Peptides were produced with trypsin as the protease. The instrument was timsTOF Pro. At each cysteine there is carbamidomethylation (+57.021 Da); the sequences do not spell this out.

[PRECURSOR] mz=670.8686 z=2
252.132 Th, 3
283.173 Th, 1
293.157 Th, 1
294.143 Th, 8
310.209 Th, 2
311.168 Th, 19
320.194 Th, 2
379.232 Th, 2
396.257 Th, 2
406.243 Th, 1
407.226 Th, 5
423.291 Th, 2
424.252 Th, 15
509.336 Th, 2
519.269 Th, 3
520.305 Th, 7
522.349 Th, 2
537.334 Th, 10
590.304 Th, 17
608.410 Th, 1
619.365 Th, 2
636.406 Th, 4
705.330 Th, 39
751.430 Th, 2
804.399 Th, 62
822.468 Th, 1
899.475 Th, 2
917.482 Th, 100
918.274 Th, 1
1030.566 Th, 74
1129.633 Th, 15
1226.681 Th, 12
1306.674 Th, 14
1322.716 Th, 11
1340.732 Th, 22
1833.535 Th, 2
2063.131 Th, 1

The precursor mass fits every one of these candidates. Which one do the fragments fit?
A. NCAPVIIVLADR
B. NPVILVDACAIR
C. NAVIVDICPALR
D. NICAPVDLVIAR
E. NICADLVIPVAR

Selected: B, NPVILVDACAIR.

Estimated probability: 99%
Assignments: 283.17 -> a3, 293.16 -> b3-18, 294.14 -> b3-17, 310.21 -> internal PVI, 311.17 -> b3, 396.26 -> a4, 406.24 -> b4-18, 407.23 -> b4-17, 423.29 -> internal PVIL, 424.25 -> b4, 519.27 -> y4, 520.31 -> b5-17, 537.33 -> b5, 590.30 -> y5, 608.41 -> a6, 636.41 -> b6, 705.33 -> y6, 751.43 -> b7, 804.40 -> y7, 822.47 -> b8, 899.48 -> y8-18, 917.48 -> y8, 1030.57 -> y9, 1129.63 -> y10, 1226.68 -> y11, 1340.73 -> p